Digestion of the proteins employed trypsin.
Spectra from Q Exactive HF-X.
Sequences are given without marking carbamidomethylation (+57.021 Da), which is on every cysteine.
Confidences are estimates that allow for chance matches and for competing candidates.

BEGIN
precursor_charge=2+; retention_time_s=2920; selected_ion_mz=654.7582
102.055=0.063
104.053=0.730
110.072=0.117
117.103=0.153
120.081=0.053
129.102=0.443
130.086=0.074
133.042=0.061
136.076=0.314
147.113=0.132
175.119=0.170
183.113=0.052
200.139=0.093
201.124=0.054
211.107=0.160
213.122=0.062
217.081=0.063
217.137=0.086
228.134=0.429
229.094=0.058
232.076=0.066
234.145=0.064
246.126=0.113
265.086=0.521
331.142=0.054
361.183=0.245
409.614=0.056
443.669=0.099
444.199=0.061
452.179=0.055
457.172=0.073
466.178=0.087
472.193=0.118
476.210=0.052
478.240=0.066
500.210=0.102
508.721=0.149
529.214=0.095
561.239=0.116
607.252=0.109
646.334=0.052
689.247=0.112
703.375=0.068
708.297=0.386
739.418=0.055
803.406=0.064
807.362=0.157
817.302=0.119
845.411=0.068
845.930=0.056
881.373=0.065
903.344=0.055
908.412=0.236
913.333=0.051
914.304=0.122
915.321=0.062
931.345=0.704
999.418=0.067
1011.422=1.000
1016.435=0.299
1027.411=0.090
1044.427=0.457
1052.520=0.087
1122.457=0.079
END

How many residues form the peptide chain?
Its length is 12 residues.

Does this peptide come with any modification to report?
No modification to report.

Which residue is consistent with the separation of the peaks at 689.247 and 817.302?
Peak-to-peak difference 128.055; matches glutamine (Q), residue mass 128.059.

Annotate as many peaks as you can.
265.09 (y2+); 472.19 (b4+); 529.21 (b5+); 689.25 (b6+); 817.30 (b7+); 931.35 (b9+); 466.18 (b9++); 1044.43 (b10+); 913.33 (b9-H2O+); 457.17 (b9-H2O++); 1027.41 (b10-NH3+); 444.20 (a4+); 903.34 (a9+); 1016.44 (a10+); 228.13 (internal-GGL); 104.05 (imm. M); 110.07 (imm. H); 133.04 (imm. C(cam)); 136.08 (imm. Y)

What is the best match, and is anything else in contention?
YGNHGCQGGLMD
Posterior probability: 99%